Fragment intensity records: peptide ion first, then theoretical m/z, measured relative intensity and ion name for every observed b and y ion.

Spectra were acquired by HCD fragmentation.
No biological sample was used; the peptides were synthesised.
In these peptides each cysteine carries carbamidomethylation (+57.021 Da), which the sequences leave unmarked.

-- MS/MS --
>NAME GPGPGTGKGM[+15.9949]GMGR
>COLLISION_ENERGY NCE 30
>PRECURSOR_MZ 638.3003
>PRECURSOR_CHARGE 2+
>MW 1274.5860
155.081 | 25 (b_2)
212.103 | 8 (b_3)
366.177 | 8 (b_5)
532.752 | 100 (y_11^2)
561.263 | 75 (y_12^2)
609.790 | 42 (y_13^2)
624.259 | 33 (y_6)
652.341 | 8 (b_8)
752.354 | 8 (y_7)
809.376 | 33 (y_8)
910.423 | 17 (y_9)
967.445 | 8 (y_10)
1064.498 | 17 (y_11)
1121.519 | 33 (y_12)

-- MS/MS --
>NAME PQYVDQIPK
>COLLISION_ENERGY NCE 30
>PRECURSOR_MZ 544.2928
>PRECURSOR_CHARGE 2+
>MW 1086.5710
147.113 | 50 (y_1)
226.119 | 67 (b_2)
244.166 | 100 (y_2)
357.250 | 8 (y_3)
389.182 | 21 (b_3)
485.308 | 9 (y_4)
488.250 | 11 (b_4)
600.335 | 13 (y_5)
603.277 | 17 (b_5)
699.404 | 19 (y_6)
731.336 | 17 (b_6)
844.420 | 13 (b_7)
862.467 | 68 (y_7)
990.525 | 16 (y_8)

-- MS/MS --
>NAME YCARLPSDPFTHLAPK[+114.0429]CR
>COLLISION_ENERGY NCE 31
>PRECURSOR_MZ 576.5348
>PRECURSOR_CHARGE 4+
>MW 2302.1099
175.119 | 4 (y_1)
276.123 | 3 (b_4^2)
324.101 | 16 (b_2)
332.665 | 4 (b_5^2)
335.150 | 3 (y_2)
337.674 | 16 (y_4^2)
373.192 | 4 (y_5^2)
395.138 | 2 (b_3)
424.708 | 3 (b_7^2)
447.568 | 10 (y_10^3)
482.221 | 11 (b_8^2)
482.559 | 10 (b_12^3)
498.264 | 19 (y_7^2)
520.254 | 4 (b_13^3)
530.748 | 2 (b_9^2)
543.933 | 2 (b_14^3)
547.272 | 2 (y_13^3)
548.788 | 13 (y_8^2)
551.240 | 7 (b_4)
577.287 | 21 (y_3)
604.282 | 2 (b_10^2)
622.322 | 10 (y_9^2)
637.000 | 4 (y_15^3)
654.806 | 7 (b_11^2)
660.679 | 62 (y_16^3)
664.324 | 14 (b_5)
670.848 | 100 (y_10^2)
674.340 | 88 (y_4)
710.340 | 3 (b_17^3)
714.023 | 68 (y_17^3)
723.335 | 7 (b_12^2)
728.362 | 9 (y_11^2)
745.377 | 71 (y_5)
771.878 | 9 (y_12^2)
820.404 | 9 (y_13^2)
848.408 | 3 (b_7)
858.461 | 33 (y_6)
963.435 | 18 (b_8)
995.520 | 8 (y_7)
1096.568 | 4 (y_8)
1308.604 | 3 (b_11)

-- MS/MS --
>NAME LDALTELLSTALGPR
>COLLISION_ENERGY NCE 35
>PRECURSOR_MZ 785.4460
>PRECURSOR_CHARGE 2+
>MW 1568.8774
175.119 | 7 (y_1)
229.118 | 42 (b_2)
272.172 | 7 (y_2)
300.155 | 64 (b_3)
329.193 | 17 (y_3)
413.239 | 7 (b_4)
442.277 | 9 (y_4)
513.314 | 16 (y_5)
514.287 | 5 (b_5)
614.362 | 47 (y_6)
643.330 | 15 (b_6)
701.394 | 100 (y_7)
756.414 | 8 (b_7)
814.478 | 66 (y_8)
927.562 | 48 (y_9)
1056.605 | 44 (y_10)
1157.652 | 76 (y_11)
1270.737 | 12 (y_12)
1341.774 | 5 (y_13)
1456.801 | 2 (y_14)

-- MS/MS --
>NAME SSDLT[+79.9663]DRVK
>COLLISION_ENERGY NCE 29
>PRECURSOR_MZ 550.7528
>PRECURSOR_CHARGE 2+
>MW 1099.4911
147.113 | 26 (y_1)
175.071 | 48 (b_2)
290.098 | 100 (b_3)
402.282 | 46 (y_3)
403.182 | 13 (b_4)
406.207 | 17 (y_6^2)
463.721 | 34 (y_7^2)
507.237 | 20 (y_8^2)
517.309 | 43 (y_4)
698.323 | 21 (y_5)
926.434 | 23 (y_7)
954.393 | 14 (b_8)